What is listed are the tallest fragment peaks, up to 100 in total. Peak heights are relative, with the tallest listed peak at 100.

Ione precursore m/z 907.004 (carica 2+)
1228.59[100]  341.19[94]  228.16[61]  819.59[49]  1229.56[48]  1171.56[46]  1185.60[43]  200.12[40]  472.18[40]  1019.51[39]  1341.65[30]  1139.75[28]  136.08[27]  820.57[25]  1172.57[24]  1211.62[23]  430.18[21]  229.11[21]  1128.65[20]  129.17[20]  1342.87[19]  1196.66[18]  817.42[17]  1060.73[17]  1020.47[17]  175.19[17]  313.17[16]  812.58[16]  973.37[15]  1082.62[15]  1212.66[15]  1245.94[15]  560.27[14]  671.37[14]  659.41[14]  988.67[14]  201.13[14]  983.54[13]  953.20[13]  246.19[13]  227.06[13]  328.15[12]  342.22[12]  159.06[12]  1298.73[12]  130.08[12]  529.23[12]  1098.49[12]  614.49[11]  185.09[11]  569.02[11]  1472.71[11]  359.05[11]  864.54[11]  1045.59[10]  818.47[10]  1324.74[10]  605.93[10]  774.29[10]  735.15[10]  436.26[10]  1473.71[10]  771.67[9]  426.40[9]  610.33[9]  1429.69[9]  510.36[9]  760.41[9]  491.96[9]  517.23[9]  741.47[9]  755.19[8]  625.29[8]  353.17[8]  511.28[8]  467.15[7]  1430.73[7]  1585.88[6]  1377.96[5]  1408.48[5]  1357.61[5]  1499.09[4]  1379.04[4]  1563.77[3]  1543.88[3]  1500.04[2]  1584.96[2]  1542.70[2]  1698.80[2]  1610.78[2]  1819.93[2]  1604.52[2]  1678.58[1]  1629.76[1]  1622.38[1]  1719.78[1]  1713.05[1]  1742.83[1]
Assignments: y(12) = 1228.59 | b(3) = 341.19 | b(2) = 228.16 | y(12) isotope = 1229.56 | y(11) = 1171.56 | a(2) = 200.12 | b(4) = 472.18 | y(13) = 1341.65 | y(11) isotope = 1172.57 | y(12)-NH3 = 1211.62 | a(12) = 1196.66 | y(7) = 817.42 | y(1) = 175.19 | a(3) = 313.17 | y(9) = 973.37 | y(12)-NH3 isotope = 1212.66 | y(13)^2+ = 671.37 | y(2) = 246.19 | y(14) = 1472.71 | y(3) = 359.05 | y(7) isotope = 818.47 | y(12)-H2O^2+ = 605.93 | y(14) isotope = 1473.71 | y(6) = 760.41 | b(6)-NH3 = 625.29 | y(15) = 1585.88
First choice: NILMIGPTGVGK[+43.0058]TEIAR, probability 0.85
Calculated monoisotopic mass: 1811.9928 Da
Matched intensity: 46%
Neutral mass: 1811.993 Da

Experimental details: Protease: trypsin. Data were collected with HCD fragmentation on Orbitrap Fusion. Fragment m/z values are accurate only to about 0.5.